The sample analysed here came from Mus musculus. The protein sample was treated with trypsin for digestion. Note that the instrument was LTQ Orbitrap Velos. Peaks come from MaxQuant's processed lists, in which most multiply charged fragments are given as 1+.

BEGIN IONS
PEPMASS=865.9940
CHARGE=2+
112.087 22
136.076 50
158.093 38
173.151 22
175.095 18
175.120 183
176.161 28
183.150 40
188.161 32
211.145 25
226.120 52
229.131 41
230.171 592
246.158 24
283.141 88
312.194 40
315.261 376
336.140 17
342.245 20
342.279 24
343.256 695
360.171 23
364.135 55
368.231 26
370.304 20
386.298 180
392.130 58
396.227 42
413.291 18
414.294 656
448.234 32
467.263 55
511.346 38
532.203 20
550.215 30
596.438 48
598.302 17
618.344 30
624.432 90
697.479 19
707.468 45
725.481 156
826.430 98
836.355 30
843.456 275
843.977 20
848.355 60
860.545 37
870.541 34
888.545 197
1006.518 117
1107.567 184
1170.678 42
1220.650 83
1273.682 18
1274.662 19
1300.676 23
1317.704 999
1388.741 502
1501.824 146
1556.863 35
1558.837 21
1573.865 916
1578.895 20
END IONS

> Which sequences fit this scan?
[+229.1629]-LAPITYPQGLAMAR
Estimated confidence: 0.99

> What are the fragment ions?
112.087,immonium R-NH3
136.076,immonium Y
158.093,y1-NH3
175.120,y1
183.150,internal PI-CO
211.145,internal PI
226.120,internal PQ
229.131,y2-NH3
230.171,whole tag
246.158,y2
283.141,internal PQG
312.194,internal PIT
315.261,a1
343.256,b1
360.171,y3-NH3
386.298,a2
396.227,internal PQGL
414.294,b2
448.234,y4
467.263,internal PQGLA
511.346,b3
596.438,a4
598.302,internal PQGLAM
618.344,y6
624.432,b4
707.468,b5-H2O
725.481,b5
826.430,y8-NH3
843.456,y8
860.545,a6
870.541,b6-H2O
888.545,b6
1006.518,y9
1107.567,y10
1170.678,b9
1220.650,y11
1300.676,y12-NH3
1317.704,y12
1388.741,y13

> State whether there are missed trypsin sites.
No, none.

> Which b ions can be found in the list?
b1, b2, b3, b4, b5, b6 and b9.

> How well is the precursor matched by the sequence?
By calculation the m/z is 865.9949, which means an error of -1.0 ppm.